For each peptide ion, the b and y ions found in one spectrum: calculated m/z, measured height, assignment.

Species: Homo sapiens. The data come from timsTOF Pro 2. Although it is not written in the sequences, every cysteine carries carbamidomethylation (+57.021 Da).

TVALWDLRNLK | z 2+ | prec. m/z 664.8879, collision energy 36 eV
201.123 8 b2
260.197 3 y2
272.160 91 b3
374.240 20 y3
385.245 17 b4
530.341 8 y4
571.324 12 b5
643.425 39 y5
686.351 11 b6
758.452 58 y6
799.435 5 b7
944.531 100 y7
955.536 6 b8
1057.615 25 y8
1069.579 3 b9
1128.652 83 y9
1182.663 15 b10
1227.721 11 y10

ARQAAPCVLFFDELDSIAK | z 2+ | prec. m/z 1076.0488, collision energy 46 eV
218.150 100 y2
427.241 52 b4
498.278 52 b5
533.293 49 y5
755.362 57 b7
775.420 74 y7
890.447 27 y8
967.514 44 b9
1114.583 45 b10
1261.651 14 b11
1376.678 36 b12
1396.736 46 y12
1505.721 19 b13

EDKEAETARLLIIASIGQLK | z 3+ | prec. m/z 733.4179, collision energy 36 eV
260.197 82 y2
445.277 50 y4
502.214 47 b4
558.361 46 y5
572.286 58 b10²⁺
573.251 25 b5
628.828 59 b11²⁺
645.393 20 y6
685.370 51 b12²⁺
698.456 43 y13²⁺
702.294 47 b6
716.430 57 y7
741.912 50 b13²⁺
748.980 36 y14²⁺
777.430 44 b14²⁺
813.501 24 y15²⁺
820.946 45 b15²⁺
829.514 42 y8
849.020 100 y16²⁺
877.488 25 b16²⁺
905.999 54 b17²⁺
913.541 42 y17²⁺
942.598 58 y9
970.028 39 b18²⁺
977.588 32 y18²⁺
1026.570 24 b19²⁺
1168.766 35 y11
1369.732 25 b12
1482.816 11 b13